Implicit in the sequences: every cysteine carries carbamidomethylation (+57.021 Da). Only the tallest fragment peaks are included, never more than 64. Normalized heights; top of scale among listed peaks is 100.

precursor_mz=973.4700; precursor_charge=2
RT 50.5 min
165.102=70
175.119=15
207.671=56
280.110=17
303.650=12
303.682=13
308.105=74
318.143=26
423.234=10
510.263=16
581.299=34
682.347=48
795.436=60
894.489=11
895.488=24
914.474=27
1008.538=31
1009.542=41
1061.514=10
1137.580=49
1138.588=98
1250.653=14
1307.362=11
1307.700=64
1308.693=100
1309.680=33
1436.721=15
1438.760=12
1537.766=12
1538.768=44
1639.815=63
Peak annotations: none made
Suggested sequence: unidentified

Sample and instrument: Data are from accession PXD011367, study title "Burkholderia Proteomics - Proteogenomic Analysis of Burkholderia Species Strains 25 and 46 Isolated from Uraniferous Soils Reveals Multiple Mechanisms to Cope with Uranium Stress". Sampled organism(s): Burkholderia sp. H5.7(2011). Sample details: strain: SRS-46; genome: SAMN08567954; material: cells; treatment: untreated (no uranium); dose: 0 µM uranium; time: 1 day; medium: 4 M medium with 0.04% yeast extract. The proteins had been digested by trypsin. Run on Q Exactive.